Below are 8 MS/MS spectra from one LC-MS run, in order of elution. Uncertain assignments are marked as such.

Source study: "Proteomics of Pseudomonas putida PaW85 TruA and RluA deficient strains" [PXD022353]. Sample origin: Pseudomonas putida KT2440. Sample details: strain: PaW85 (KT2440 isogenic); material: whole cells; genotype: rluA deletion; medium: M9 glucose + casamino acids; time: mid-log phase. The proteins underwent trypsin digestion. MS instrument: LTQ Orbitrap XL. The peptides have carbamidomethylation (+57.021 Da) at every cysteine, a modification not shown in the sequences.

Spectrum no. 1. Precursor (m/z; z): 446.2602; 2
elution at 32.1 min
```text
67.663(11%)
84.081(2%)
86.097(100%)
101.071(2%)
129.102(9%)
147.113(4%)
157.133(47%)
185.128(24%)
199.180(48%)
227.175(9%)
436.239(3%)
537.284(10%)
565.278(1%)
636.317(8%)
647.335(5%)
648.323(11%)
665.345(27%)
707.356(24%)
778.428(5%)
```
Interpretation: IIQTSTTK - secure, 99%
Peak identities:
ion	m/z
y1	147.113
y4	436.239
y5	537.284
y6	665.345
y7	778.428
b2	227.175
y1-H2O	129.102
y6-H2O	647.335
y6-NH3	648.323
a2	199.180
immonium K-NH3	84.081
immonium L/I	86.097
immonium Q	101.071

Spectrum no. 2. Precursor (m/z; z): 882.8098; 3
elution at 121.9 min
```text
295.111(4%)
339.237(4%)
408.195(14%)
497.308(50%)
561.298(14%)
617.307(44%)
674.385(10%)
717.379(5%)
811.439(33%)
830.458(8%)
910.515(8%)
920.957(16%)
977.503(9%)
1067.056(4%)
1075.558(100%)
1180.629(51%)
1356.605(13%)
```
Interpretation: SAKPIPVIAGTGANSTAEAVHLTQNAK - probable, 90%
Peak identities:
ion	m/z
y5	561.298
y6	674.385
y7	811.439
y8	910.515
y19(2+)	920.957
y20(2+)	977.503
y22(2+)	1075.558
y24(2+)	1180.629
b5	497.308
y22-NH3(2+)	1067.056
int(KPI)	339.237

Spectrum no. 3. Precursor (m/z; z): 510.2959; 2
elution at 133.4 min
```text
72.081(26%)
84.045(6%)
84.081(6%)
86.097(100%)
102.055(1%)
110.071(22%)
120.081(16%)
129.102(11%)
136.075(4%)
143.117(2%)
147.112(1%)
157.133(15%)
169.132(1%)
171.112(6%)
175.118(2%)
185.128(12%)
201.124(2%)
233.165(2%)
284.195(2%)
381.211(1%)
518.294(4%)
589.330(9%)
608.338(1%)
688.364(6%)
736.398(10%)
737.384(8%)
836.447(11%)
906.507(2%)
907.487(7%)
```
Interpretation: LGLFAGTGVGK - secure, 99%
Peak identities:
ion	m/z
y1	147.112
y6	518.294
y7	589.330
y8	736.398
y10	906.507
b2	171.112
b3	284.195
y1-H2O	129.102
a2	143.117
immonium V	72.081
immonium K-NH3	84.081
immonium L/I	86.097
immonium F	120.081

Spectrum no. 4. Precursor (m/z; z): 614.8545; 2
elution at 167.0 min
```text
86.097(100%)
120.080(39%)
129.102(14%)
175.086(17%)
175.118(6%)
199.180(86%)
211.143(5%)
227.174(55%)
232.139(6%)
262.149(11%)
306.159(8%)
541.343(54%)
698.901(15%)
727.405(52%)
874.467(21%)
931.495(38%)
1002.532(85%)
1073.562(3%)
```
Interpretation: LLAGFGEPLVGR - secure, 99%
Peak identities:
ion	m/z
y1	175.118
y2	232.139
y5	541.343
y7	727.405
y8	874.467
y9	931.495
y10	1002.532
b2	227.174
a2	199.180
int(PL)	211.143
immonium L/I	86.097
immonium F	120.080

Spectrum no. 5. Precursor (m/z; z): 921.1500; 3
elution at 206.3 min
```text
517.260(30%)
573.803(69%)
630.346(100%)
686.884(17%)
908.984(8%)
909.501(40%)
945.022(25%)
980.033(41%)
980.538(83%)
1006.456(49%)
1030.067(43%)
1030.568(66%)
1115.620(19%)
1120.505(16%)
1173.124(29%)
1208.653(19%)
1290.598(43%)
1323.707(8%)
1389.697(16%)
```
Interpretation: EAASAVRPGGHLLIVGINPWSSWGMR - probable, 90%
Peak identities:
ion	m/z
y8	1006.456
y9	1120.505
y11	1290.598
y12	1389.697
b11(2+)	517.260
b12(2+)	573.803
b13(2+)	630.346
b14(2+)	686.884

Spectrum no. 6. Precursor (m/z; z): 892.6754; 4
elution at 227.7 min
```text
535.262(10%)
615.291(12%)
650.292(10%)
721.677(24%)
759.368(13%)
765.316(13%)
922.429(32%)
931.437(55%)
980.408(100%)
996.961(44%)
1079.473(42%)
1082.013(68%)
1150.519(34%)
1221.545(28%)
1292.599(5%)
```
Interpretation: AAFEHAQAHQQLANWSAMLGLAAAVSQDDTMQR - probable, 90%
Peak identities:
ion	m/z
y4	535.262
y5	650.292
y6	765.316
y8	980.408
y9	1079.473
y10	1150.519
y11	1221.545
y12	1292.599
b14(2+)	759.368
b17(2+)	931.437
b18(2+)	996.961
b20(2+)	1082.013
b20(3+)	721.677
b17-H2O(2+)	922.429

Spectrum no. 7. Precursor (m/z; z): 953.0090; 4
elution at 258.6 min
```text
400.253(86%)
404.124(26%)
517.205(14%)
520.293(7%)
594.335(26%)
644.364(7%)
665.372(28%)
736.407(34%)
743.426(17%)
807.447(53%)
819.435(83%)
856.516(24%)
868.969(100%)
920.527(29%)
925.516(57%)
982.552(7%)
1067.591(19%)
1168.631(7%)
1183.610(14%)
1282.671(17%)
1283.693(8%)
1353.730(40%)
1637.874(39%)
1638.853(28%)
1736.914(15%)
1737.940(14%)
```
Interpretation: VSTKLDVLNSLSSVCDQLIVGGGIANTFLAAAGHPVGK - probable, 90%
Peak identities:
ion	m/z
y4	400.253
y6	594.335
y7	665.372
y8	736.407
y9	807.447
y10	920.527
y11	1067.591
y12	1168.631
y13	1282.671
y14	1353.730
y18	1637.874
y18(2+)	819.435
y19	1736.914
y19(2+)	868.969
y20(2+)	925.516
y24(2+)	1183.610
b6	644.364
b7	743.426
b8	856.516
y5-NH3	520.293
int(CDQ)	404.124
int(CDQL)	517.205

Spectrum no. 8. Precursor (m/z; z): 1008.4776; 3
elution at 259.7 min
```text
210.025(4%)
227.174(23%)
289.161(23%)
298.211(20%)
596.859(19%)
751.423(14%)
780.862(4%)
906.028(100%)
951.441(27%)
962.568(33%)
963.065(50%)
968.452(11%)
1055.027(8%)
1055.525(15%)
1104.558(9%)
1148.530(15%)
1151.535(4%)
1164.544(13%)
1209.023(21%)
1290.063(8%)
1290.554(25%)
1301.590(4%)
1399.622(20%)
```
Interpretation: LIAFYDDNGISIDGEVHGWFTDNTPAR - uncertain, 60%
Peak identities:
ion	m/z
y10	1164.544
y11	1301.590
y17(2+)	951.441
y23(2+)	1290.063
b2	227.174
b3	298.211